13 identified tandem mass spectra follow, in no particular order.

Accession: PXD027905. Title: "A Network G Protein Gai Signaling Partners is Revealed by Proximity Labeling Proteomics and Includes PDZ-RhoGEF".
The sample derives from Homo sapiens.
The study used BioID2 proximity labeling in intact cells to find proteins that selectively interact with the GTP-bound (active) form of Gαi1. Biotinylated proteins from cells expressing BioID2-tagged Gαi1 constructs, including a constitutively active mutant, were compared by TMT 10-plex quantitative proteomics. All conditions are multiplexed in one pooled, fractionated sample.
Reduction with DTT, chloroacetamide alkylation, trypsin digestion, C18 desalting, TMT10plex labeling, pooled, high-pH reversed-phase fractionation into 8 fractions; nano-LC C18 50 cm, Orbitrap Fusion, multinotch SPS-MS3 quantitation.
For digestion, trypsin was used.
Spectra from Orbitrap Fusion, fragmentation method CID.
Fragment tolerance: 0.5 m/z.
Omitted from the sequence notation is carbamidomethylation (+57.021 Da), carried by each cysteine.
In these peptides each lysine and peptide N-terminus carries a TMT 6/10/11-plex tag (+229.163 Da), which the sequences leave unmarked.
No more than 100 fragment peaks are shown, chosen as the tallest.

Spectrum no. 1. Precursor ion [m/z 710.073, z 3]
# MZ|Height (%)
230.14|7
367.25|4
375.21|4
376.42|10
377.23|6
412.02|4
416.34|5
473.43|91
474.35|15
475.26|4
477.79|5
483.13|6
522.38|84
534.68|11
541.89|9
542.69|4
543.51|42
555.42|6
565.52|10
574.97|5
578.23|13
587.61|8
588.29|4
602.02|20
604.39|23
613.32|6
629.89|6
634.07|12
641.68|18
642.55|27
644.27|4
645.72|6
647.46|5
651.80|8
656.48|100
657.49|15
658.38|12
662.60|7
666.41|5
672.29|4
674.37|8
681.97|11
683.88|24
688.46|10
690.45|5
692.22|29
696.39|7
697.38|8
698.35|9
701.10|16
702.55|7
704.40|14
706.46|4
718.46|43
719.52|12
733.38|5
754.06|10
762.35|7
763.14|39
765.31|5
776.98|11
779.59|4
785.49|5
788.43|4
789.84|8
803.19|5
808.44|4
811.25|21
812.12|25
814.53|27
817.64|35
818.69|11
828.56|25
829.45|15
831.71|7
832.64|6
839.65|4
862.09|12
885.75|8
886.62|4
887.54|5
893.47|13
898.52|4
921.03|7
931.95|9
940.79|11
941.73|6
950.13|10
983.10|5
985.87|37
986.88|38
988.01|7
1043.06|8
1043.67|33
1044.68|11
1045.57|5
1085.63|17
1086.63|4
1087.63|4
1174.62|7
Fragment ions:
m/z 376.42: y1 +K
m/z 473.43: y2 +P
m/z 604.39: y3 +M
m/z 718.46: y4 +N
m/z 817.64: y5 +V
m/z 477.79: y6++ +H
m/z 1085.63: y7 +M
m/z 543.51: y7++
m/z 893.47: y11++
m/z 831.71: b3 +LKM
m/z 416.34: b3++
m/z 1043.67: b5 +PD
m/z 522.38: b5++
m/z 1174.62: b6 +M
m/z 656.48: b7++ +H
m/z 763.14: b9++ +VN
m/z 828.56: b10++ +M
m/z 814.53: b3-NH3
m/z 754.06: b9-H2O++
m/z 704.40: parent-H2O+++
m/z 474.35: y2 13C
m/z 719.52: y4 13C
m/z 818.69: y5 13C
m/z 1044.68: b5 13C
m/z 1086.63: y7 13C
Match: LKMPDMHVNMPK
Estimated probability: 99%
Mods: only the fixed ones
Share of listed intensity explained: 49%
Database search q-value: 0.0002
Taxon: Homo sapiens
Observed mass: 2127.197 Da
Order not shown by the fragments: K2-M3, P4-D5

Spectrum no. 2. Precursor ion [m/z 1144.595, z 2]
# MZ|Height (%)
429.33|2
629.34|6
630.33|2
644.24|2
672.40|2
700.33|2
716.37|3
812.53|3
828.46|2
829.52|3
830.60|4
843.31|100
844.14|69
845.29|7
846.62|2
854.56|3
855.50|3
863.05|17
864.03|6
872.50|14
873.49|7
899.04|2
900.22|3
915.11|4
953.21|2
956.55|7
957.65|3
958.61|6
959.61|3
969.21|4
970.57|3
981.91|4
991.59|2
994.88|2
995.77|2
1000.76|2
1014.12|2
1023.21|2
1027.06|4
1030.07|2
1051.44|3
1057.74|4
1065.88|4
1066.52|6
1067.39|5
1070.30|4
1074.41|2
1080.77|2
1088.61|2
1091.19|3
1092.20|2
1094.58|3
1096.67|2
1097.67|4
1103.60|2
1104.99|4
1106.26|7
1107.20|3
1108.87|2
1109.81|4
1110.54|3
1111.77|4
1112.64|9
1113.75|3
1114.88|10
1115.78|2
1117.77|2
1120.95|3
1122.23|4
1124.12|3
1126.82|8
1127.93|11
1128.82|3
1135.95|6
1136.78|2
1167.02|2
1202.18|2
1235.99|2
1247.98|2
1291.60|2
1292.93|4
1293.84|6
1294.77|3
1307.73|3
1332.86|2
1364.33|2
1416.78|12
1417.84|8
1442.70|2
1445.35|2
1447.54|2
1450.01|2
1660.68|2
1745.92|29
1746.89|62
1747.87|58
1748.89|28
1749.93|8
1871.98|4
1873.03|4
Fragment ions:
m/z 872.50: y7
m/z 1332.86: y11
m/z 830.60: y14++ +AQQ
m/z 629.34: b4
m/z 700.33: b5 +A
m/z 956.55: b7 +QQ
m/z 1416.78: b11
m/z 1871.98: b15
m/z 854.56: y7-H2O
m/z 855.50: y7-NH3
m/z 970.57: y8-NH3
m/z 630.33: b4 13C
m/z 873.49: y7 13C
m/z 957.65: b7 13C
m/z 1417.84: b11 13C
m/z 1873.03: b15 13C
Match: AQAEAQQPTFDALRDELR
Estimated probability: 90%
Mods: only the fixed ones
Share of listed intensity explained: 12%
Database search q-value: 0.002
Taxon: Homo sapiens
Observed mass: 2287.175 Da
Order not shown by the fragments: A1-E4, P8-D11, A12-D15, E16-R18

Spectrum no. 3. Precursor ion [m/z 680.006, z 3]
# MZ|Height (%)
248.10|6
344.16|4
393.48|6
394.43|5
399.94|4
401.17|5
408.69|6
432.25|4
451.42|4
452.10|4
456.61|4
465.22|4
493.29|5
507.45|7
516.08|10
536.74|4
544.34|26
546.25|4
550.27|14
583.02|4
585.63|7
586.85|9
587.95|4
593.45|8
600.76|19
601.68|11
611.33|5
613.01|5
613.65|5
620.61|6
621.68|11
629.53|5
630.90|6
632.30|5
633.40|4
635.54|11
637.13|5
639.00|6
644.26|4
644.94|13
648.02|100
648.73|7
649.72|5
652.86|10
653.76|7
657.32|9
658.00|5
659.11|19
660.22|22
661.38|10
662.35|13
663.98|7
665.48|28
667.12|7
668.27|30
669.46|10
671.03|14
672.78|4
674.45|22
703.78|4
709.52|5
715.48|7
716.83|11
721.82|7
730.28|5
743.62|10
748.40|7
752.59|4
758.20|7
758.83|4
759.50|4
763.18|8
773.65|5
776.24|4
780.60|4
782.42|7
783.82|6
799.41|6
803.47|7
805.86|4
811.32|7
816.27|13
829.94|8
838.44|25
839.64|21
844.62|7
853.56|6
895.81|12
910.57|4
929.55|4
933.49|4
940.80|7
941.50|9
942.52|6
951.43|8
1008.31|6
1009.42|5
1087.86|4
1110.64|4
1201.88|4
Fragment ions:
m/z 493.29: y4
m/z 550.27: y5 +G
m/z 838.44: y7 +CQ
m/z 951.43: y8 +L
m/z 1008.31: y9 +G
m/z 816.27: b5
m/z 929.55: b6 +L
m/z 516.08: b7++ +T
m/z 544.34: b8++ +G
m/z 600.76: b9++ +L
m/z 660.22: y6-H2O
m/z 668.27: y12-H2O++ or b4-NH3
m/z 661.38: y6-H2O 13C
Match: RMPAMLTGLCQGCGTR
Estimated probability: 99%
Mods: only the fixed ones
Share of listed intensity explained: 21%
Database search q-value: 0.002
Taxon: Homo sapiens
Observed mass: 2036.996 Da
Order not shown by the fragments: R1-M5, C10-Q11, C13-R16

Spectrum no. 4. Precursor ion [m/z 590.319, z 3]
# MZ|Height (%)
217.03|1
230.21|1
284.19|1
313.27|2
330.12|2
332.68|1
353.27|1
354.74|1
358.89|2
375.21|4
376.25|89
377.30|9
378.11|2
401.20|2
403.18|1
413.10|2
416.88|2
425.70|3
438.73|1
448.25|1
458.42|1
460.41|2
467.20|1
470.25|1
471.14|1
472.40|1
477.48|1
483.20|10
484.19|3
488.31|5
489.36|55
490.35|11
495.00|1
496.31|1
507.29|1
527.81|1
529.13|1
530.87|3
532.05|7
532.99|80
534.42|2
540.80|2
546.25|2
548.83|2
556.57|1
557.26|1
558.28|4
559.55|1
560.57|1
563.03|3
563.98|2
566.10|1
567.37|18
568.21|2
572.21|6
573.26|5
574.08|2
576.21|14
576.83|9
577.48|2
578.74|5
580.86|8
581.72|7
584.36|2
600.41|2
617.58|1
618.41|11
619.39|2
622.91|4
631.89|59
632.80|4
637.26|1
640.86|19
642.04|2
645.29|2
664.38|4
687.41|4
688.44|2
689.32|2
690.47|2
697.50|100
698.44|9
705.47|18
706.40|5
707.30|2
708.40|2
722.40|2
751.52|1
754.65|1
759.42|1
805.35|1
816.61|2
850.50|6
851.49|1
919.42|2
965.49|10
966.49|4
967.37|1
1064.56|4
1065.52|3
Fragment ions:
m/z 376.25: y1 +K
m/z 489.36: y2 +L
m/z 618.41: y3 +E
m/z 705.47: y4 +S
m/z 460.41: y6++ +DV
m/z 664.38: b4
m/z 850.50: b6 +SV
m/z 425.70: b6++
m/z 965.49: b7 +D
m/z 483.20: b7++
m/z 1064.56: b8 +V
m/z 532.99: b8++
m/z 576.21: b9++ +S
m/z 640.86: b10++ +E
m/z 697.50: b11++ +L
m/z 687.41: y4-H2O
m/z 416.88: b6-H2O++
m/z 567.37: b9-H2O++
m/z 631.89: b10-H2O++
m/z 377.30: y1 13C
m/z 490.35: y2 13C
m/z 619.39: y3 13C
m/z 688.44: y4-H2O 13C
m/z 706.40: y4 13C
m/z 851.49: b6 13C
m/z 966.49: b7 13C
m/z 1065.52: b8 13C
Match: SM(ox)EASVDVSELK
Estimated probability: 99%
Mods: oxidation on M2
Share of listed intensity explained: 76%
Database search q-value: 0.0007
Taxon: Homo sapiens
Observed mass: 1767.935 Da
Order not shown by the fragments: S1-A4, S5-V6

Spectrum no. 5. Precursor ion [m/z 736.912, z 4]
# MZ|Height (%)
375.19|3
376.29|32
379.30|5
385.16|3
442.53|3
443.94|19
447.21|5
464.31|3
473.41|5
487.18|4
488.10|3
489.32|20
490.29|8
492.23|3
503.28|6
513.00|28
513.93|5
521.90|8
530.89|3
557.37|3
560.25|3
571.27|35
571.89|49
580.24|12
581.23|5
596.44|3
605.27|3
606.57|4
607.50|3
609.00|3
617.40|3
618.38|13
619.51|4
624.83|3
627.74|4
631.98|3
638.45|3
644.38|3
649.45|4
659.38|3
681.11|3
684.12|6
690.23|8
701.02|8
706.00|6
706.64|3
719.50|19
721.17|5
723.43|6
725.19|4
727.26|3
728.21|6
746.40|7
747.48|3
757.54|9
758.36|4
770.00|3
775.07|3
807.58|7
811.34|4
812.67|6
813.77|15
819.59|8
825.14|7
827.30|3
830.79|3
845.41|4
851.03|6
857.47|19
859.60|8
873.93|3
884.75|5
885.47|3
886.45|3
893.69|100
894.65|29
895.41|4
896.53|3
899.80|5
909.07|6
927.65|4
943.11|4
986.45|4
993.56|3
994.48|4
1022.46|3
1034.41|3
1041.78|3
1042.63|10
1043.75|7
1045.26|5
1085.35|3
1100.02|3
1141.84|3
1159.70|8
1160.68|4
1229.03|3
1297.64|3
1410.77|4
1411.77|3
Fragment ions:
m/z 376.29: y1 +K
m/z 489.32: y2 +L
m/z 618.38: y3 +E
m/z 746.40: y4 +Q
m/z 859.60: y5 +L
m/z 893.69: y13++
m/z 943.11: y14++ +V
m/z 644.38: b4
m/z 757.54: b5 +I
m/z 443.94: b6++ +E
m/z 1159.70: b9 +SSV
m/z 1042.63: b8-H2O
m/z 490.29: y2 13C
m/z 619.51: y3 13C
m/z 747.48: y4 13C
m/z 758.36: b5 13C
m/z 1160.68: b9 13C
Match: EITAIESSVPCQLLESVLQELK
Estimated probability: 99%
Mods: only the fixed ones
Share of listed intensity explained: 33%
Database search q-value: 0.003
Taxon: Homo sapiens
Observed mass: 2943.619 Da
Order not shown by the fragments: E1-A4, P10-V17

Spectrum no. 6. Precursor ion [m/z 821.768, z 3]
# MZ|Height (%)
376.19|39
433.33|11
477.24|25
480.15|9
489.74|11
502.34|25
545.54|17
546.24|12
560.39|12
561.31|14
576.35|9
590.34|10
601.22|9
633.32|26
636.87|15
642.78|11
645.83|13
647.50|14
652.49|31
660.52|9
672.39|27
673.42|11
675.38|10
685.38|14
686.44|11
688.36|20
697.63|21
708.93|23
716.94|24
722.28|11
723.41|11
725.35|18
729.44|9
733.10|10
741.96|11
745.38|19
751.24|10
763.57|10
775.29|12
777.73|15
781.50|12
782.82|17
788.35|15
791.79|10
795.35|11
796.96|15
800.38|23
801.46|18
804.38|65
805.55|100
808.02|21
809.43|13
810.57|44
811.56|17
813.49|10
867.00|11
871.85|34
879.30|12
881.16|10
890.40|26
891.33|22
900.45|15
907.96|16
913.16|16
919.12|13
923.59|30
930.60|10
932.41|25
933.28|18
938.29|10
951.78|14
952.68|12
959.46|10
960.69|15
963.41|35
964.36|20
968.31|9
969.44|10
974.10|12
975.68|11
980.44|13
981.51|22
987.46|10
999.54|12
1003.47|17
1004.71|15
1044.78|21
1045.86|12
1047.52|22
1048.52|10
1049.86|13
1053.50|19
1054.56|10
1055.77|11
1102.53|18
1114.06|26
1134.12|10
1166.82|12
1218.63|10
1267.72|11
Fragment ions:
m/z 502.34: y4
m/z 722.28: y6 +GY
m/z 932.41: y8 +PL
m/z 1047.52: y9 +D
m/z 890.40: b6
m/z 1003.47: b7 +L
m/z 652.49: b10++ +DQG
m/z 708.93: b11++ +L
m/z 871.85: b14++ +DPL
m/z 981.51: b16++ +GY
m/z 1102.53: b18++ +EI
m/z 1166.82: b19++ +Q
m/z 933.28: y8 13C
m/z 1048.52: y9 13C
Match: ESSLMLLDQGLDPLGYEIQL
Estimated probability: 90%
Mods: only the fixed ones
Share of listed intensity explained: 17%
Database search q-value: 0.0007
Taxon: Homo sapiens
Observed mass: 2462.282 Da
Order not shown by the fragments: E1-L6, D8-G10, P13-L14, G15-Y16, E17-I18

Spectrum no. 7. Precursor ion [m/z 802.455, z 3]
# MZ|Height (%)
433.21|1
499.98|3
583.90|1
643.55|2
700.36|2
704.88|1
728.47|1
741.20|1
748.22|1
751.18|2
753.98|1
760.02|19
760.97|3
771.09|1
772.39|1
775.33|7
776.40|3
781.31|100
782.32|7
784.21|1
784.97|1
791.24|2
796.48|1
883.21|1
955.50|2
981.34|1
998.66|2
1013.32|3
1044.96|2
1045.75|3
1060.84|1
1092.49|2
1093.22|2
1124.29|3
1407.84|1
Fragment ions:
m/z 499.98: b5++
Match: SPQVKPASTM(ox)GM(ox)GPLGK
Estimated probability: 90%
Mods: oxidation on M10 and oxidation on M12
Share of listed intensity explained: 2%
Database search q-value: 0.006
Taxon: Homo sapiens
Observed mass: 2404.343 Da
Order not shown by the fragments: S1-K5, P6-K17

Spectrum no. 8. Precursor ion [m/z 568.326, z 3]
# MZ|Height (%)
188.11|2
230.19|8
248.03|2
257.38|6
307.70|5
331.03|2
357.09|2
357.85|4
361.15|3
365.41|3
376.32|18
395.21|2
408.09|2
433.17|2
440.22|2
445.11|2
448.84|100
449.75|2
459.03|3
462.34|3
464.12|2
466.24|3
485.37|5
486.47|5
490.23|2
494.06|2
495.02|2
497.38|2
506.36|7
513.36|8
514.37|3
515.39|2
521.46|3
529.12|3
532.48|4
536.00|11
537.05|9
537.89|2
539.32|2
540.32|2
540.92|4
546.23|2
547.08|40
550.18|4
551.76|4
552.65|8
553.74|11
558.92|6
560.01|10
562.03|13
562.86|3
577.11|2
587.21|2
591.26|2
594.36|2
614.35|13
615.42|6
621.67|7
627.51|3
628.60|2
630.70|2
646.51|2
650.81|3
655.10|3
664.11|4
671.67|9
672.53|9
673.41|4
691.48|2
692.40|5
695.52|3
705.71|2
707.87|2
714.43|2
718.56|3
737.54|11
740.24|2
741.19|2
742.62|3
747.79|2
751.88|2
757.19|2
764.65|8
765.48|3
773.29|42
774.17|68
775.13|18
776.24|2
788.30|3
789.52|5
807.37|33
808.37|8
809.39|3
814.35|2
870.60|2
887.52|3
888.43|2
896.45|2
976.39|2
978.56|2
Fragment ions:
m/z 376.32: y1 +K
m/z 896.45: y3 +YK
m/z 506.36: y4++ +D
m/z 671.67: y7++ +TTE
m/z 361.15: b1 +M
m/z 462.34: b2 +T
m/z 692.40: b4 +TE
m/z 807.37: b5 +D
m/z 562.03: y5-H2O++
m/z 808.37: b5 13C
Match: MTTEDYKK
Estimated probability: 95%
Mods: only the fixed ones
Share of listed intensity explained: 15%
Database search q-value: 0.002
Taxon: Homo sapiens
Observed mass: 1701.956 Da
Order not shown by the fragments: T3-E4, Y6-K7

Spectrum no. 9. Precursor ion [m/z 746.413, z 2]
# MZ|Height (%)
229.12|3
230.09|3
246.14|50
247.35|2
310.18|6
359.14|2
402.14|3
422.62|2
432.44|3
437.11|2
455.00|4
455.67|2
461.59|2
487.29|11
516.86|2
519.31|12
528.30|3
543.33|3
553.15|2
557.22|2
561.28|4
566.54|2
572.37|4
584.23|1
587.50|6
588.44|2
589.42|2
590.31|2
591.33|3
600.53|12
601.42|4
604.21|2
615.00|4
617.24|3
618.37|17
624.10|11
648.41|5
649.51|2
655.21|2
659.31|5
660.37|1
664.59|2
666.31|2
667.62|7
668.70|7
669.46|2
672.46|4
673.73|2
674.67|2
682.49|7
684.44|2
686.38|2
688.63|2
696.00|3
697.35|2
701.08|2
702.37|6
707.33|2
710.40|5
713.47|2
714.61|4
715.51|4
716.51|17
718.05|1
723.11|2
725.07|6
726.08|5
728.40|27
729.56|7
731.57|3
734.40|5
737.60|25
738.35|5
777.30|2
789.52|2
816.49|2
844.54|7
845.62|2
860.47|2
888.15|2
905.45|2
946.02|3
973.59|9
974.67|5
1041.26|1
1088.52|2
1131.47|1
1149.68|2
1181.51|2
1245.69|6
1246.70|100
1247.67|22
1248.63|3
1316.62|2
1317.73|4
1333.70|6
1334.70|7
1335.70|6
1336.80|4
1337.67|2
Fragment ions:
m/z 246.14: y2 +AR
m/z 519.31: y5 +SAD
m/z 648.41: y6 +E
m/z 905.45: y8 +QE
m/z 587.50: b1 +K
m/z 715.51: b2 +Q
m/z 844.54: b3 +E
m/z 973.59: b4 +E
m/z 487.29: b4++
m/z 1246.70: b7 +SAD
m/z 624.10: b7++
m/z 1317.73: b8 +A
m/z 229.12: y2-NH3
m/z 737.60: parent-H2O++
m/z 588.44: b1 13C
m/z 649.51: y6 13C
m/z 845.62: b3 13C
m/z 974.67: b4 13C
m/z 1247.67: b7 13C
Match: KQEESADAR
Estimated probability: 99%
Mods: only the fixed ones
Share of listed intensity explained: 48%
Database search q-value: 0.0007
Taxon: Homo sapiens
Observed mass: 1490.811 Da
Order not shown by the fragments: S5-D7

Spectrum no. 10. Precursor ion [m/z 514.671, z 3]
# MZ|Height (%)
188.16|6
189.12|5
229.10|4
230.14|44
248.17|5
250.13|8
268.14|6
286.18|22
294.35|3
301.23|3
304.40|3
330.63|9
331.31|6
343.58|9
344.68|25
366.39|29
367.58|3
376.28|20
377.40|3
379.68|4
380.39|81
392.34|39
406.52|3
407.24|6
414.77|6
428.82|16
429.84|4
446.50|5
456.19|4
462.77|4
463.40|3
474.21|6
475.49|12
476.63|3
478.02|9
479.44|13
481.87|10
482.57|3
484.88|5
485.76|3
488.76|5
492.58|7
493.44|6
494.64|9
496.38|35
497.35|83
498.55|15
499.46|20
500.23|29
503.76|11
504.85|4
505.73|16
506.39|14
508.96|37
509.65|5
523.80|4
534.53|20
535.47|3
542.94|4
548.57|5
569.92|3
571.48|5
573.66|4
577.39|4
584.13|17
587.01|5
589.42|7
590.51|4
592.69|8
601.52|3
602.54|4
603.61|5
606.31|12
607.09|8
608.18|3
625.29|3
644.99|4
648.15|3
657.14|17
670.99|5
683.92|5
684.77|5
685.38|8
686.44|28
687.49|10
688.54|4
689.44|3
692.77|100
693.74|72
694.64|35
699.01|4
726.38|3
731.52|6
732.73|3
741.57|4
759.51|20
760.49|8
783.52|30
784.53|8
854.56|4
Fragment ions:
m/z 376.28: y1 +K
m/z 475.49: y2 +V
m/z 589.42: y3 +N
m/z 686.44: y4 +P
m/z 343.58: y4++
m/z 783.52: y5 +P
m/z 392.34: y5++
m/z 854.56: y6 +A
m/z 606.31: y7++ +K
m/z 331.31: b1 +T
m/z 344.68: b2++ +K
m/z 759.51: b3 +A
m/z 380.39: b3++
m/z 428.82: b4++ +P
m/z 534.53: b6++ +PN
m/z 584.13: b7++ +V
m/z 508.96: parent-H2O+++
m/z 377.40: y1 13C
m/z 476.63: y2 13C
m/z 687.49: y4 13C
m/z 760.49: b3 13C
m/z 784.53: y5 13C
Match: TKAPPNVK
Estimated probability: 99%
Mods: only the fixed ones
Share of listed intensity explained: 33%
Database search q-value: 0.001
Taxon: Homo sapiens
Observed mass: 1540.991 Da
Order not shown by the fragments: none

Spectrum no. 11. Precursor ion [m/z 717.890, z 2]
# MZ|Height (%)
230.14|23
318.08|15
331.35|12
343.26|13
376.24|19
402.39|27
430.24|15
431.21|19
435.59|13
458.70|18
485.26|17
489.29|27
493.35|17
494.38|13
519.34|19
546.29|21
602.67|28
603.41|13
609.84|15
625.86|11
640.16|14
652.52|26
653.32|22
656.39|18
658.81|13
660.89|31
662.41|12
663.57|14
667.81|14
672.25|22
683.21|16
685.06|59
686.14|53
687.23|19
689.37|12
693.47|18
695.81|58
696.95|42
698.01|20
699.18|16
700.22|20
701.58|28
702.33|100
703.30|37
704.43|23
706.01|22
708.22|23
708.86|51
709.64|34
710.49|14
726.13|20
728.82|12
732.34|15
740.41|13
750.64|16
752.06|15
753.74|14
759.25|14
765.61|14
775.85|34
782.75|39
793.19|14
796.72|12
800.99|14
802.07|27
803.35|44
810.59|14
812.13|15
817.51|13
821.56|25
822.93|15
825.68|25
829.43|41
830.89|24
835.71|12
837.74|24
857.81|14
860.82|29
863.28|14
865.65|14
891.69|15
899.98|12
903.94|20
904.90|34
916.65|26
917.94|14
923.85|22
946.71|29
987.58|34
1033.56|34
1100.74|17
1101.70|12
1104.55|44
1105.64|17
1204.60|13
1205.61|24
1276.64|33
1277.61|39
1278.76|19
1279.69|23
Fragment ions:
m/z 519.34: y4
m/z 946.71: y8
m/z 1033.56: y9 +S
m/z 1104.55: y10 +A
m/z 331.35: b1 +T
m/z 402.39: b2 +A
m/z 489.29: b3 +S
m/z 546.29: b4 +G
m/z 732.34: b5 +W
m/z 803.35: b6 +A
m/z 916.65: b7 +L
m/z 987.58: b8 +A
m/z 1100.74: b9 +L
m/z 430.24: y3-H2O
m/z 431.21: y3-NH3
m/z 708.86: parent-H2O++
m/z 1101.70: b9 13C
m/z 1105.64: y10 13C
Match: TASGWALALCR
Estimated probability: 99%
Mods: only the fixed ones
Share of listed intensity explained: 20%
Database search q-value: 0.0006
Taxon: Homo sapiens
Observed mass: 1433.765 Da
Order not shown by the fragments: C10-R11

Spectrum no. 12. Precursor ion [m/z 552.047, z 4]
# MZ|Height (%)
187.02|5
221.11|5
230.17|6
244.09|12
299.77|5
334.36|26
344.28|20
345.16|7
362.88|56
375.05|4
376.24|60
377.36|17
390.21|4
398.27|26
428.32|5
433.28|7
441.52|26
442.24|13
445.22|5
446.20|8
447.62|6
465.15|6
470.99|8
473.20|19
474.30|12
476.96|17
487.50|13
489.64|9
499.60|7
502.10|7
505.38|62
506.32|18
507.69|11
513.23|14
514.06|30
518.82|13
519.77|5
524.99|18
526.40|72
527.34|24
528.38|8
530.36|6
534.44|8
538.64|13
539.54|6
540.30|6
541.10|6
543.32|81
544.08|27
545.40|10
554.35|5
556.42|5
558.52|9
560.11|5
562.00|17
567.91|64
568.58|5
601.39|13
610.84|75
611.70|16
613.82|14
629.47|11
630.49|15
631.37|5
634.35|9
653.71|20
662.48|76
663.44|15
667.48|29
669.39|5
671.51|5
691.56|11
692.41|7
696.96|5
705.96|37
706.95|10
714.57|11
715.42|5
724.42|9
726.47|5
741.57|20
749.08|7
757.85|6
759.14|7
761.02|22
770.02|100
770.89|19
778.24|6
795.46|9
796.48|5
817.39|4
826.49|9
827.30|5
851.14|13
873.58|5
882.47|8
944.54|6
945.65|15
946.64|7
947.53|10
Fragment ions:
m/z 376.24: y1 +K
m/z 505.38: y2 +E
m/z 634.35: y3 +E
m/z 691.56: y4 +G
m/z 613.82: y9++
m/z 662.48: y10++ +P
m/z 705.96: y11++ +S
m/z 741.57: y12++ +A
m/z 770.02: y13++ +G
m/z 826.49: y14++ +L
m/z 344.28: b2 +GG
m/z 554.35: b4 +PI
m/z 667.48: b5 +L
m/z 724.42: b6 +G
m/z 362.88: b6++
m/z 795.46: b7 +A
m/z 714.57: b13++
m/z 851.14: b16++ +SGE
m/z 567.91: b16+++
m/z 610.84: b17+++ +E
m/z 526.40: a4
m/z 476.96: y7++ or b13+++
m/z 377.36: y1 13C
m/z 506.32: y2 13C
m/z 796.48: b7 13C
Match: GGPILGASPHHSSSGEEK
Estimated probability: 99%
Mods: only the fixed ones
Share of listed intensity explained: 49%
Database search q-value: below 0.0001
Taxon: Homo sapiens
Observed mass: 2204.159 Da
Order not shown by the fragments: G1-G2, P3-I4, H10-S13

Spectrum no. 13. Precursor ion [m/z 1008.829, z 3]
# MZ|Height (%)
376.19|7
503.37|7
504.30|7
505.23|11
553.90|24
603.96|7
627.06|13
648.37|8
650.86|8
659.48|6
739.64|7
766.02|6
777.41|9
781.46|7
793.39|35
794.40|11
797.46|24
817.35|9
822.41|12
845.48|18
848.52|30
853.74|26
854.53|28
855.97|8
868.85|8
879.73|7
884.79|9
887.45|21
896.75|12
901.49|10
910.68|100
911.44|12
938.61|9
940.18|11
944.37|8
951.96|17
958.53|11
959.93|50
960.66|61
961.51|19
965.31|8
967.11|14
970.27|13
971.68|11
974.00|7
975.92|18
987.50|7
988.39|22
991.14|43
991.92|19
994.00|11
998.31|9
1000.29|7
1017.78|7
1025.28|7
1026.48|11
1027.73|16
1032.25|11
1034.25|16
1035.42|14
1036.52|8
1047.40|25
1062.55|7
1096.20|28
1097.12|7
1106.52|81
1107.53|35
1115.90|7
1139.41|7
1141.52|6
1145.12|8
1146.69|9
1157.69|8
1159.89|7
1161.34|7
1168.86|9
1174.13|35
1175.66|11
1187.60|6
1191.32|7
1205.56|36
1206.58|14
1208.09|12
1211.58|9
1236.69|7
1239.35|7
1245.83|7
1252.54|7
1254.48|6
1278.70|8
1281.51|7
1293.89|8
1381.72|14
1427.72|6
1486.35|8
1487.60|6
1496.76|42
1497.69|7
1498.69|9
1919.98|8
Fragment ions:
m/z 376.19: y1 +K
m/z 793.39: y4 +CQE
m/z 503.37: y6++ +PD
m/z 1106.52: y7 +T
m/z 553.90: y7++
m/z 1205.56: y8 +V
m/z 822.41: y12++
m/z 887.45: y13++ +E
m/z 938.61: b6
m/z 1025.28: b7 +S
m/z 1139.41: b8 +N
m/z 1252.54: b9 +I
m/z 1381.72: b10 +E
m/z 1496.76: b11 +D
m/z 797.46: b12++ +P
m/z 853.74: b13++ +L
m/z 910.68: b14++ +I
m/z 959.93: b15++ +V
m/z 987.50: y6-H2O
m/z 988.39: y6-NH3
m/z 901.49: b14-H2O++
m/z 781.46: a5
m/z 505.23: y2 or a3
m/z 794.40: y4 13C
m/z 1107.53: y7 13C
m/z 1206.58: y8 13C
m/z 1497.69: b11 13C
Match: ESSFEESNIEDPLIVTPDCQEK
Estimated probability: 99%
Mods: only the fixed ones
Share of listed intensity explained: 42%
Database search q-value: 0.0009
Taxon: Homo sapiens
Observed mass: 3023.465 Da
Order not shown by the fragments: E1-E6, P17-D18, C19-E21